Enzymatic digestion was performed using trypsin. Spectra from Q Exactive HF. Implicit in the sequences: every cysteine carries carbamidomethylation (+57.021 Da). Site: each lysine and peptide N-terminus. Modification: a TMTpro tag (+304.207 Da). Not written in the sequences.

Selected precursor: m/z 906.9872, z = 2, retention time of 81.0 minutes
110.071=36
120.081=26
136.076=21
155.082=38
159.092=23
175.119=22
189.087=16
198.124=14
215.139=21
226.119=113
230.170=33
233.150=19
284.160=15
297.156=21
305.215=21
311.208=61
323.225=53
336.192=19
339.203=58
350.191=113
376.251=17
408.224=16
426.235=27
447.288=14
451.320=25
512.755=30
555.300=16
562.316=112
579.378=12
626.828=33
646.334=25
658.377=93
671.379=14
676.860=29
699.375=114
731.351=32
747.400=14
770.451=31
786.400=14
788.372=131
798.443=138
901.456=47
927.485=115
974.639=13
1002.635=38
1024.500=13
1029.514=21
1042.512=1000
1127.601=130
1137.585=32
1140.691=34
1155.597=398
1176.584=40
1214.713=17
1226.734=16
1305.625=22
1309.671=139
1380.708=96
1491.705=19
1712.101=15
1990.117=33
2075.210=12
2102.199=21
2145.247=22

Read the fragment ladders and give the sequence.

The 2+ precursor at m/z 906.9872 corresponds to a neutral mass of 1811.960 Da.

b-ion series, N-terminus onward, starting at 1.007 (a proton):
b1 376.251: +375.244 = A with the terminal +304.21
b2 447.288: +71.037 = A
b3 562.316: +115.028 = D
b4 699.375: +137.059 = H
b5 798.443: +99.068 = V
b6 927.485: +129.042 = E
b7 1042.512: +115.027 = D
b8 1155.597: +113.085 = L/I
b10 1309.671: +154.074 = a gap that fits G + P (order open)
b11 1380.708: +71.037 = A
Gap from the last b ion to MH+ - H2O: 414.25 = an unassigned stretch

Reading, N- to C-terminus: AADHVEDL[154.074]A[414.25] (unresolved stretches are given as masses). Read L as L or I.

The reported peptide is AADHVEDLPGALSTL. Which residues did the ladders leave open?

154.074 Da is PG, whose residues add up to 154.074.
414.25 Da is LSTL, whose residues add up to 414.248.
Its calculated mass is 1811.959 Da, and the precursor gives 1811.960.

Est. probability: 0.99
Identified fragments: 110.071: immonium H, 155.082: internal-PG, 189.087: internal-ST, 215.139: y2-18, 226.119: internal-PGA, 233.150: y2, 305.215: tag ion, 339.203: internal-LPGA, 376.251: b1, 426.235: internal-PGALS, 447.288: b2, 512.755: b7-18^2+, 562.316: b3, 626.828: b9^2+, 646.334: b10-18^2+, 658.377: y7, 671.379: a4, 699.375: b4, 747.400: b12^2+, 770.451: a5, 798.443: b5, 927.485: b6, 1024.500: b7-18, 1042.512: b7, 1127.601: a8, 1137.585: b8-18, 1155.597: b8, 1309.671: b10, 1380.708: b11